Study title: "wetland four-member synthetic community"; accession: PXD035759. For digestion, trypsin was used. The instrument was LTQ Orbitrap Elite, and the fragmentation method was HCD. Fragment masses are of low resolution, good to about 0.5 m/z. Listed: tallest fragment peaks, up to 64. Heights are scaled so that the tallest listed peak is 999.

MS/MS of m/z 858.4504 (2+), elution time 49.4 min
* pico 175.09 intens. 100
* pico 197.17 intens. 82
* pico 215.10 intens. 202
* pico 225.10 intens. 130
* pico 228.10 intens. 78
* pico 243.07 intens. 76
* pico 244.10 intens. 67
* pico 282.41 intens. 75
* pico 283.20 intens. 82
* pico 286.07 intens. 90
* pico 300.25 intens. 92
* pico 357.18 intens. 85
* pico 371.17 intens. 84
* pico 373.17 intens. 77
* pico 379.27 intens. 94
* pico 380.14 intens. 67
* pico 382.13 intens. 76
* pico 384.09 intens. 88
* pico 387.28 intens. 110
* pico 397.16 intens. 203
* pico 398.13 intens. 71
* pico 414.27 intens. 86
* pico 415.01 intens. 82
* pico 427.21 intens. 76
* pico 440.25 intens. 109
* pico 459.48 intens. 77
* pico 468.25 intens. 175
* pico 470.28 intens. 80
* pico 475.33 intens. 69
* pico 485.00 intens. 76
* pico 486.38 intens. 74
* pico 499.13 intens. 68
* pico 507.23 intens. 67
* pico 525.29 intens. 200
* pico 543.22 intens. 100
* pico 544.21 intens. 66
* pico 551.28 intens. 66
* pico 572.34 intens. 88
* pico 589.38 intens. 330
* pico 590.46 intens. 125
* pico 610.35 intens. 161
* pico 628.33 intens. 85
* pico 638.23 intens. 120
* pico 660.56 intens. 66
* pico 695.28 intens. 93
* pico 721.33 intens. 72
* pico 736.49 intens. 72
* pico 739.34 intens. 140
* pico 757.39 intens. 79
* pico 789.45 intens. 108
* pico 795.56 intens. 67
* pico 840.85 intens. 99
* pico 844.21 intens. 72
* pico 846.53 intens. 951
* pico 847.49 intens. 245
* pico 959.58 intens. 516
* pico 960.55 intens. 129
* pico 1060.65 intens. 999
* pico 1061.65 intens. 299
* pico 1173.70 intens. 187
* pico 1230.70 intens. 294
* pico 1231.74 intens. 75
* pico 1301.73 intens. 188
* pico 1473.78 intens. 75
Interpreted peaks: y1 +R 175.09 | y3 +GF 379.27 | y5 +PL 589.38 | y7 +AE 789.45 | y8 +G 846.53 | y9 +I 959.58 | y10 +T 1060.65 | y11 +L 1173.70 | y12 +G 1230.70 | y13 +A 1301.73 | y15 +GD 1473.78 | b2 +EL 243.07 | b3 +G 300.25 | b5 +DA 486.38 | b6 +G 543.22 | b8 +LT 757.39 | y4-NH3 475.33 | y5-NH3 572.34 | b2-H2O 225.10 | b3-NH3 283.20 | b4-H2O 397.16 | b5-H2O 468.25 | b6-H2O 525.29 | b7-H2O 638.23 | b8-H2O 739.34 | a2 215.10 | a4 387.28 | a7 628.33 | b4-H2O+i 398.13 | y5+i 590.46 | y8+i 847.49 | y9+i 960.55 | y10+i 1061.65 | y12+i 1231.74
Peptide: ELGDAGLTIGAEPLGFR
Estimated confidence: confident
Other contenders: none
Monoisotopic mass: 1714.8890 Da
Error: -1.6 ppm
Intensity explained: 74%
Bonds covered: 12 of 16
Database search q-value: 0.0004
Organism: Ruminiclostridium cellulolyticum
Stretches of unproven order: E1-L2, A11-E12, P13-L14, G15-F16